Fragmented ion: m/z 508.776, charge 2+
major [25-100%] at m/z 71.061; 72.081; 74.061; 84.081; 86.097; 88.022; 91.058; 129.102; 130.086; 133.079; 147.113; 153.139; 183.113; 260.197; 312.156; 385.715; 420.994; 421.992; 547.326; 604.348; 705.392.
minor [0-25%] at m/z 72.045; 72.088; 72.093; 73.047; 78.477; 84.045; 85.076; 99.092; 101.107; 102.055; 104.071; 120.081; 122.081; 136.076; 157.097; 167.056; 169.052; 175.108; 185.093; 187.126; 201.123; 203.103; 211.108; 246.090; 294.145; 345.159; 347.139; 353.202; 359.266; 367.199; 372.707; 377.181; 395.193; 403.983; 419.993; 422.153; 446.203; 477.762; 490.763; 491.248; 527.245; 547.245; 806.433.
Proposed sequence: [Gln->pyro-Glu]-QVTTGGMVLK - 99%
Modifications: cyclisation to pyroglutamate on the N-terminus
Formula: C44H77N11O14S
Calculated mass: 1015.5372 Da
Backbone bonds with an ion: 8 of 9
Species: Homo sapiens
Precursor neutral mass: 1015.537 Da
Residues the ladder does not order: Q1-V2
Fragment matches: {"604.348": "y6", "74.061": "immonium T", "147.113": "y1", "183.113": "a2", "130.086": "y1-NH3", "705.392": "y7", "129.102": "y1-H2O", "86.097": "immonium L/I", "260.197": "y2", "72.081": "immonium V", "84.081": "immonium K-NH3", "312.156": "b3", "547.326": "y5", "395.193": "b4-H2O", "527.245": "b6", "345.159": "GGMV internal", "84.045": "a1", "211.108": "b2", "294.145": "b3-H2O", "353.202": "y7++", "101.107": "immonium K", "347.139": "TGGM internal", "246.090": "GGM internal", "359.266": "y3"}

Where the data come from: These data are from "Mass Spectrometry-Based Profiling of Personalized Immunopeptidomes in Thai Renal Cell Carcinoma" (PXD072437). Source species: Homo sapiens. Immunopeptidomes of renal cell carcinoma tumours from 13 patients were profiled to find tumour-specific HLA class I ligands and neoantigens. Patient exome sequencing gave personalised protein databases. Peptides were identified by database search and de novo sequencing, and each tumour's peptides were fractionated and run as a fraction series. Experimental condition: material: kidney tumour tissue; clinical group: renal cell carcinoma; extract: HLA class I immunopeptides (W6/32 immunoprecipitation); fraction: 1. Protease treatment was omitted before the peptides were measured. Tandem mass spectra were obtained on Q Exactive HF.